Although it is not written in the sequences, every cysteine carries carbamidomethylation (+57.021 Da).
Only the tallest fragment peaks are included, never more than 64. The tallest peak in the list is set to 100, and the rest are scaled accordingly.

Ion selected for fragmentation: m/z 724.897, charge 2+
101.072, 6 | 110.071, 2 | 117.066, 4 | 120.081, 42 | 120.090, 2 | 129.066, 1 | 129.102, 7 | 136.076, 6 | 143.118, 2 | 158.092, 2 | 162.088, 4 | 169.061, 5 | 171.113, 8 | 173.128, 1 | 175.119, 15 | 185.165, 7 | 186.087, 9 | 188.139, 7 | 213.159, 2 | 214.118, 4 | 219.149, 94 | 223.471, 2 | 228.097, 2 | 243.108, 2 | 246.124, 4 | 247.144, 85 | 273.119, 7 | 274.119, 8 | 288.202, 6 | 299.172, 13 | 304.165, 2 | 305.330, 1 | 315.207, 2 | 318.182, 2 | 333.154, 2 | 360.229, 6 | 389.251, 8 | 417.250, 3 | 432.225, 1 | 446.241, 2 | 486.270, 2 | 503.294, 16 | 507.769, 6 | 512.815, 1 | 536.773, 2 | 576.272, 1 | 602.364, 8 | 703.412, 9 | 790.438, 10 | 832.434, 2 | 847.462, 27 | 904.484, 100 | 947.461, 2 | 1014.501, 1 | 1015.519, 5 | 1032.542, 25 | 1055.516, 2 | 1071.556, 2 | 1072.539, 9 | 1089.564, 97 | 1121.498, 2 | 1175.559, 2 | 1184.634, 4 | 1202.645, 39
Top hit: FVIGQGGSTVNTIR (confidence 99%)
Mods: none
Formula: C63H105N19O20
Theoretical neutral mass: 1447.7783 Da
Matched intensity: 88%
Residues the ladder does not order: F1-V2
Marked peaks:
101.072, 6 [Q immonium] | 110.071, 2 [n/a] | 117.066, 4 [n/a] | 120.081, 42 [F immonium] | 120.090, 2 [n/a] | 129.066, 1 [n/a] | 129.102, 7 [n/a] | 136.076, 6 [n/a] | 143.118, 2 [internal-IG-CO] | 158.092, 2 [y(1)-NH3] | 162.088, 4 [n/a] | 169.061, 5 [n/a] | 171.113, 8 [internal-IG] | 173.128, 1 [n/a] | 175.119, 15 [y(1)] | 185.165, 7 [internal-VI-CO] | 186.087, 9 [internal-GQ] | 188.139, 7 [n/a] | 213.159, 2 [internal-VI] | 214.118, 4 [internal-VN] | 219.149, 94 [a(2)] | 223.471, 2 [n/a] | 228.097, 2 [n/a] | 243.108, 2 [internal-GQG] | 246.124, 4 [n/a] | 247.144, 85 [b(2)] | 273.119, 7 [n/a] | 274.119, 8 [n/a] | 288.202, 6 [y(2)] | 299.172, 13 [internal-IGQ] | 304.165, 2 [n/a] | 305.330, 1 [n/a] | 315.207, 2 [n/a] | 318.182, 2 [n/a] | 333.154, 2 [n/a] | 360.229, 6 [b(3)] | 389.251, 8 [y(3)] | 417.250, 3 [b(4)] | 432.225, 1 [n/a] | 446.241, 2 [n/a] | 486.270, 2 [y(4)-NH3] | 503.294, 16 [y(4)] | 507.769, 6 [y(10)-H2O^2] | 512.815, 1 [n/a] | 536.773, 2 [y(11)-NH3^2] | 576.272, 1 [n/a] | 602.364, 8 [y(5)] | 703.412, 9 [y(6)] | 790.438, 10 [y(7)] | 832.434, 2 [n/a] | 847.462, 27 [y(8)] | 904.484, 100 [y(9)] | 947.461, 2 [n/a] | 1014.501, 1 [n/a] | 1015.519, 5 [y(10)-NH3] | 1032.542, 25 [y(10)] | 1055.516, 2 [n/a] | 1071.556, 2 [y(11)-H2O] | 1072.539, 9 [y(11)-NH3] | 1089.564, 97 [y(11)] | 1121.498, 2 [n/a] | 1175.559, 2 [n/a] | 1184.634, 4 [y(12)-H2O] | 1202.645, 39 [y(12)]

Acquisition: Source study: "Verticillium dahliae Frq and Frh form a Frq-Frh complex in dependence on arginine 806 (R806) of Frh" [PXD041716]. The sample material stems from Verticillium dahliae JR2. The peptides come from proteins digested with trypsin. Instrument = Q Exactive HF. Multiply charged fragments may be listed at their singly charged m/z, since the data were charge-deconvoluted.